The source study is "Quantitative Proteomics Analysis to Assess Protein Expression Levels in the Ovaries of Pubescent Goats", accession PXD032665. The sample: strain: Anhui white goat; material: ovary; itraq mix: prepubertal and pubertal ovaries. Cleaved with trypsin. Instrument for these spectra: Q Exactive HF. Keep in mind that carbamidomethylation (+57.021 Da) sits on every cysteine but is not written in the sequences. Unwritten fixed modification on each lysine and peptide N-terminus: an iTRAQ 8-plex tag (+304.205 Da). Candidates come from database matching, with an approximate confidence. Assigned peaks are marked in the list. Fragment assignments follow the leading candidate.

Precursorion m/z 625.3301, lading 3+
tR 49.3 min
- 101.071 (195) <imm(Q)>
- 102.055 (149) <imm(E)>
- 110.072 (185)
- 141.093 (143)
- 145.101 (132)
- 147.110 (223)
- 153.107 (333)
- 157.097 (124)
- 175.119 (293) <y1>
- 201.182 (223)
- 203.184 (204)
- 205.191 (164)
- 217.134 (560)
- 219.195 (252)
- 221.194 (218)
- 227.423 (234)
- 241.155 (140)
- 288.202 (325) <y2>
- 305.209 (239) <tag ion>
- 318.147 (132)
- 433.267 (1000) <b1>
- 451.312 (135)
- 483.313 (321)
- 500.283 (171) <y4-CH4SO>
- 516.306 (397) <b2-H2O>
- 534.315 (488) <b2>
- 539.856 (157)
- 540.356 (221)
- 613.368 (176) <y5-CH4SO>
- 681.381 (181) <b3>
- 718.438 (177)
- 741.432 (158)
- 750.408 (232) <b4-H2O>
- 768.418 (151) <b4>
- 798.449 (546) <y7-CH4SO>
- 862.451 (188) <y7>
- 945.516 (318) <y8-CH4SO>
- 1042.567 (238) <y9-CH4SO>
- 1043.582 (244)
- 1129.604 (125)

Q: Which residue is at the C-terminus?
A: Arginine, i.e. R.

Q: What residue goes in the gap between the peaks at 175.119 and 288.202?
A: Peak-to-peak difference 113.083; matches leucine or isoleucine (L/I), residue mass 113.084.

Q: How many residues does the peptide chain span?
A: 13 amino acid residues.

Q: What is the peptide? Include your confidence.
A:
1. QTFSPFGQIM[Oxidation]EIR	99%

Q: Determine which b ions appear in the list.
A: b1, b2, b3 and b4.

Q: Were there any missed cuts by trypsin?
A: Missed sites: 0.

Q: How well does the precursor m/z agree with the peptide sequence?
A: A theoretical m/z of 625.3310 puts the error at -1.4 ppm.